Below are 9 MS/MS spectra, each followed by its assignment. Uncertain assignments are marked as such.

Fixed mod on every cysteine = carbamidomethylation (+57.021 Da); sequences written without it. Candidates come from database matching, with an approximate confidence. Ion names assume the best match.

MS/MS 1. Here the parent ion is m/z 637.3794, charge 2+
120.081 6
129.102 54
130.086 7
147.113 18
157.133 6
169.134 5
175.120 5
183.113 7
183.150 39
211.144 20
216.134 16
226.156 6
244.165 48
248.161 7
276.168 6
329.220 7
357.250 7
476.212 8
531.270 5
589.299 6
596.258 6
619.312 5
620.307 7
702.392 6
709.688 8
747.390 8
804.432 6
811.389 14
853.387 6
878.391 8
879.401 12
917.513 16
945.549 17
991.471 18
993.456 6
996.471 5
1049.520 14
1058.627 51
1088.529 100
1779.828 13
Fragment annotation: 120.081 [F immonium], 129.102 [y1-H2O+], 130.086 [y1-NH3+], 147.113 [y1+], 216.134 [b2+], 226.156 [y2-H2O+], 244.165 [y2+], 329.220 [b3+], 357.250 [y3+], 476.212 [internal DFNV], 804.432 [b7+], 917.513 [b8+], 945.549 [y8+], 1058.627 [y9+]
Candidate: SKLDFNVILPK
How sure: high, 99%

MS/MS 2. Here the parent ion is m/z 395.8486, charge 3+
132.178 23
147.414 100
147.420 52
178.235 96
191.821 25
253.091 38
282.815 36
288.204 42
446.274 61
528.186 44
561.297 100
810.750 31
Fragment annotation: 288.204 [y2+], 446.274 [y4+], 528.186 [b5+], 561.297 [y5+]
Candidate: M[Oxidation]DHGAPDSAIR
How sure: fairly high, 90%

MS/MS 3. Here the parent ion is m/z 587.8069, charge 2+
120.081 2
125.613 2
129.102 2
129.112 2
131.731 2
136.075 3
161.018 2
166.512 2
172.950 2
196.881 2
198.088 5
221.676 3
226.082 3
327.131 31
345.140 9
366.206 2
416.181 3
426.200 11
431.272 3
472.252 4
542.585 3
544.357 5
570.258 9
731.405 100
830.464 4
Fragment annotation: 226.082 [b2-H2O+], 327.131 [b3-H2O+], 345.140 [b3+], 366.206 [y7++], 426.200 [b4-H2O+], 731.405 [y7+], 830.464 [y8+]
Candidate: [Acetyl]-SNTVPTSSALR
How sure: low, 60%

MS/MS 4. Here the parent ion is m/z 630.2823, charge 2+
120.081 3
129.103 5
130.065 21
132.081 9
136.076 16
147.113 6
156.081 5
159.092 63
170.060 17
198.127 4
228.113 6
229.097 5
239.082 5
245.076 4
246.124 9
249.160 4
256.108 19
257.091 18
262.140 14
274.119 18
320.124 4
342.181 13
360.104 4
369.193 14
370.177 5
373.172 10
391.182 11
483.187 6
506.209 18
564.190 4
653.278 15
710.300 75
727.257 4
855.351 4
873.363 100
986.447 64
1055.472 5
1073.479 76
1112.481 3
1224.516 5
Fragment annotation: 120.081 [F immonium], 129.103 [y1-H2O+], 136.076 [Y immonium], 147.113 [y1+], 159.092 [W immonium], 245.076 [internal DE], 246.124 [a2+], 256.108 [b2-H2O+], 262.140 [y2+], 274.119 [b2+], 320.124 [internal GFD], 360.104 [internal DED], 369.193 [b3-H2O+], 373.172 [y3-H2O+], 391.182 [y3+], 483.187 [internal YGFD], 506.209 [y4+], 653.278 [y5+], 710.300 [y6+], 855.351 [y7-H2O+], 873.363 [y7+], 986.447 [y8+], 1055.472 [y9-H2O+], 1073.479 [y9+]
Candidate: WSLYGFDEDK
How sure: high, 99%

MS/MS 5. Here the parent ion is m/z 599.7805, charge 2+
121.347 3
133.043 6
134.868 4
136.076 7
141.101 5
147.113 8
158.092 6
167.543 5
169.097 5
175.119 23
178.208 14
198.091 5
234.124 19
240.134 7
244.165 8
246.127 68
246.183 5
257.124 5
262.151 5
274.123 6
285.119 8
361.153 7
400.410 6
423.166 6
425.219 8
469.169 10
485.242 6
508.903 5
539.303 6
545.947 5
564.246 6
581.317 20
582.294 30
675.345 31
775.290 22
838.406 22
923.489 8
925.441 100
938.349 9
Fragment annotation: 133.043 [a1+], 136.076 [Y immonium], 158.092 [y1-NH3+], 175.119 [y1+], 246.127 [a2+], 262.151 [y2+], 274.123 [b2+], 361.153 [b3+], 675.345 [y6+], 838.406 [y7+], 925.441 [y8+]
Candidate: CLSYGINESR
How sure: high, 99%

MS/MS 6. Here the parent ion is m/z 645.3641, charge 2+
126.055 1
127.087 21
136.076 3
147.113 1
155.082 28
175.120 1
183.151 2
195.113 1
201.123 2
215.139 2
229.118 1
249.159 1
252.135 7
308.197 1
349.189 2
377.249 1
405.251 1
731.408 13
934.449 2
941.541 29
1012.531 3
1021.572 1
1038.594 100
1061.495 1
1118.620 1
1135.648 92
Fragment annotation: 127.087 [a2+], 155.082 [b2+], 175.120 [y1+], 195.113 [internal PP], 215.139 [internal TL], 252.135 [b3+], 308.197 [internal PPL], 349.189 [b4+], 405.251 [internal PPPL], 731.408 [y7+], 941.541 [y9+], 1021.572 [y10-NH3+], 1038.594 [y10+], 1118.620 [y11-NH3+], 1135.648 [y11+]
Candidate: GPPPPLPSSATLR
How sure: fairly high, 90%

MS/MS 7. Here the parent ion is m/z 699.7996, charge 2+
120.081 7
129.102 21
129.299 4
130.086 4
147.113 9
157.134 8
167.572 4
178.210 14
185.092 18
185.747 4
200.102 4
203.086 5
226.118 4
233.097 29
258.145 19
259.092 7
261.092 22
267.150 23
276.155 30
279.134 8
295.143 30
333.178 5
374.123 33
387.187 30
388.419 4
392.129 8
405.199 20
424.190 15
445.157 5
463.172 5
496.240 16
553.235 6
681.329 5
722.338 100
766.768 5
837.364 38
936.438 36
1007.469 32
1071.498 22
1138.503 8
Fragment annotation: 129.102 [y1-H2O+], 130.086 [y1-NH3+], 147.113 [y1+], 203.086 [internal MA], 233.097 [a2+], 258.145 [y2-H2O+], 261.092 [b2+], 276.155 [y2+], 333.178 [y3+], 374.123 [b3-H2O+], 392.129 [b3+], 445.157 [b4-H2O+], 463.172 [b4+], 496.240 [y4+], 722.338 [y6+], 837.364 [y7+], 936.438 [y8+], 1007.469 [y9+], 1138.503 [y10+]
Candidate: EMMAVDPEYGEK
How sure: high, 99%

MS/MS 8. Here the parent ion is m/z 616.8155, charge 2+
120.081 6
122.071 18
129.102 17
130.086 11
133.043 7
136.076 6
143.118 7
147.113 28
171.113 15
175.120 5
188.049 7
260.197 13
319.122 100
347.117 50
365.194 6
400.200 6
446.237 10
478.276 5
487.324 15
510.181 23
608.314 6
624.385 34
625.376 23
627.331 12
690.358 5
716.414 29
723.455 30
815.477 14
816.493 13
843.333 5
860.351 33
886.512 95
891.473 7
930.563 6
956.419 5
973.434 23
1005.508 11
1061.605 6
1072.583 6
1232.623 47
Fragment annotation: 129.102 [y1-H2O+], 130.086 [y1-NH3+], 133.043 [a1+], 136.076 [Y immonium], 147.113 [y1+], 260.197 [y2+], 319.122 [a2+], 347.117 [b2+], 365.194 [internal HNL], 400.200 [internal YVH], 478.276 [internal HNLL], 487.324 [y4+], 510.181 [b3+], 624.385 [y5+], 723.455 [y6+], 860.351 [b6+], 886.512 [y7+], 973.434 [b7+], 1232.623 [p+]
Candidate: CWYVHNLLK
How sure: high, 99%

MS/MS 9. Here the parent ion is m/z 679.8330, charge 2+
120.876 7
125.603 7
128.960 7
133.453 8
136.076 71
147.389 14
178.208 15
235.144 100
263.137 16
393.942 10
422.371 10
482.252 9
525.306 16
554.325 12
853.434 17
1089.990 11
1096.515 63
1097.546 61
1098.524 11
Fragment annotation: 136.076 [Y immonium], 235.144 [a2+], 263.137 [b2+], 482.252 [y8-H2O++], 525.306 [y4+], 853.434 [y7+], 1096.515 [y9+]
Candidate: YVDQNVDSYKK
How sure: fairly high, 90%

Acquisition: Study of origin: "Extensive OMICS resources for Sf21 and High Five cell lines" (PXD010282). Species in the dataset: Spodoptera frugiperda and Trichoplusia ni. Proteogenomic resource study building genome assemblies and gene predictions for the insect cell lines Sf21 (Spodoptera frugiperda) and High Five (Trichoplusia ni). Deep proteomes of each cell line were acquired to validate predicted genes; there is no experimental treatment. Proteolytic enzyme: trypsin. Processing: isotope clusters collapsed and converted to charge 1; other peaks left as measured.